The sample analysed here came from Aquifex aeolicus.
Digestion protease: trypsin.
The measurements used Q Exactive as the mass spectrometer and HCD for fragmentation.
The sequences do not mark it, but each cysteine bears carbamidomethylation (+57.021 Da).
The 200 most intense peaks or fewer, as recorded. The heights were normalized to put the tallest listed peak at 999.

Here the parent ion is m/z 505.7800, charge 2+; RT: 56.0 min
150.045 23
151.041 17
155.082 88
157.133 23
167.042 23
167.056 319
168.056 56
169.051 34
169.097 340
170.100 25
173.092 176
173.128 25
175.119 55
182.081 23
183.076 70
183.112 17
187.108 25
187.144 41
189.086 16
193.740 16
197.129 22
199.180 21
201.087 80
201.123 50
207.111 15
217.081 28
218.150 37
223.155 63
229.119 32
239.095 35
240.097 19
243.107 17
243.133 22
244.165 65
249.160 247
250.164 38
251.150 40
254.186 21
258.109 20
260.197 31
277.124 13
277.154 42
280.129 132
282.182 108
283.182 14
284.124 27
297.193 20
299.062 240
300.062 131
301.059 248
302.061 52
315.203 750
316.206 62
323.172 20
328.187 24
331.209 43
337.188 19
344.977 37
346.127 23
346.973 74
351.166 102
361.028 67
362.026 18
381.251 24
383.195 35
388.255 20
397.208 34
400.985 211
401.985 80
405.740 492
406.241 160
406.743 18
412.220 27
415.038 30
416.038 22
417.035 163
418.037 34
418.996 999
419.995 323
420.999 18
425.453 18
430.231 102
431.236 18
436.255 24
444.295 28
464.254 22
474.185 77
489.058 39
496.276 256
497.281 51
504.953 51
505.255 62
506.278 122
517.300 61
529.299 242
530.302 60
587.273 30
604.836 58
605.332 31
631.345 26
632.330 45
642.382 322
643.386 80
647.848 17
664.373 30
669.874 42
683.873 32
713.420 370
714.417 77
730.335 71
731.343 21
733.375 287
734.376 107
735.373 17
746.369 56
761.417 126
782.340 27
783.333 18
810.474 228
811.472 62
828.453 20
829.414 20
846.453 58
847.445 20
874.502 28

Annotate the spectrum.
173.09 [a2]; 183.08 [b2-H2O]; 201.09 [b2]; 201.12 [y2-NH3]; 218.15 [y2]; 280.13 [b3-H2O]; 282.18 [int. PAI]; 284.12 [int. DPA]; 297.19 [y3-H2O]; 315.20 [y3]; 316.21 [y3 M+1]; 328.19 [int. IVD]; 351.17 [b4-H2O]; 381.25 [int. PAIV]; 383.20 [int. VDPA]; 405.74 [y8 2+]; 406.24 [y8 2+ M+1]; 406.74 [y8 2+ M+2]; 412.22 [y4-H2O]; 430.23 [y4]; 431.24 [y4 M+1]; 464.25 [b5-H2O]; 496.28 [int. PAIVD]; 497.28 [int. PAIVD M+1]; 529.30 [y5]; 530.30 [y5 M+1]; 642.38 [y6]; 643.39 [y6 M+1]; 713.42 [y7]; 714.42 [y7 M+1]; 810.47 [y8]; 811.47 [y8 M+1]

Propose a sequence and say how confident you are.
EAPAIVDPAK (prob. 99%)